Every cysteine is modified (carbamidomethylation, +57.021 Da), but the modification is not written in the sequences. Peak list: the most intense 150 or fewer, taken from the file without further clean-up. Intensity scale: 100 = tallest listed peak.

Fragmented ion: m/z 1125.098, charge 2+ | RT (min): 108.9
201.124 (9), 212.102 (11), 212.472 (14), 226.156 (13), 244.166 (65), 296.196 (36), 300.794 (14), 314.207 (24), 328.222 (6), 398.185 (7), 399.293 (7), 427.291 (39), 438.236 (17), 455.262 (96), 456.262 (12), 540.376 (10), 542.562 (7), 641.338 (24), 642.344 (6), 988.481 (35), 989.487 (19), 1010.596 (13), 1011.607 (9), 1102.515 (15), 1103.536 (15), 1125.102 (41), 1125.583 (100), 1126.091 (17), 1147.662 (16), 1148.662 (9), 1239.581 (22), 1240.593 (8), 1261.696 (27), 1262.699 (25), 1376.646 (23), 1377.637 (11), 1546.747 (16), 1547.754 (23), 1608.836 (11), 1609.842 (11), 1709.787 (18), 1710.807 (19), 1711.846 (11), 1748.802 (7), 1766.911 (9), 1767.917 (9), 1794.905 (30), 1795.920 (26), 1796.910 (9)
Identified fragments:
mz,ion
244.166,y2 +PK
455.262,y4 +PN
641.338,y5 +W
988.481,y8 +PSY
1102.515,y9 +N
1239.581,y10 +H
1376.646,y11 +H
1546.747,y13 +GL
1709.787,y14 +Y
201.124,b2 +VT
314.207,b3 +I
427.291,b4 +L
540.376,b5 +I
1010.596,b9
1147.662,b10 +H
1261.696,b11 +N
1608.836,b14 +PSY
1794.905,b15 +W
226.156,y2-H2O
438.236,y4-NH3
296.196,b3-H2O
399.293,a4
212.102,NP internal
328.222,TIL internal
456.262,y4 M+1
642.344,y5 M+1
989.487,y8 M+1
1011.607,b9 M+1
1148.662,b10 M+1
1240.593,y10 M+1
1262.699,b11 M+1
1547.754,y13 M+1
1609.842,b14 M+1
1795.920,b15 M+1
1796.910,b15 M+2
Hits:
- VTILIYGLHHNPSYWPNPK [very strong]
Modified residues: none
Elemental formula: C108H157N27O26
Share of listed intensity explained: 72%
Bond coverage: 12 of 18
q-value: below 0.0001
Order taken from the database: V1-T2, G7-L8, P12-Y14, P16-N17, P18-K19

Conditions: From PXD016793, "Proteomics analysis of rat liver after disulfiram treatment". Sample origin: Rattus norvegicus. Sample conditions: strain: Sprague-Dawley; material: liver; treatment: none (standard diet alone); dose: 0 mg/kg body weight; medium: standard diet; time: 12 weeks. Peptides were generated by digestion with trypsin. Instrument used: Q Exactive. Fragmentation used: HCD.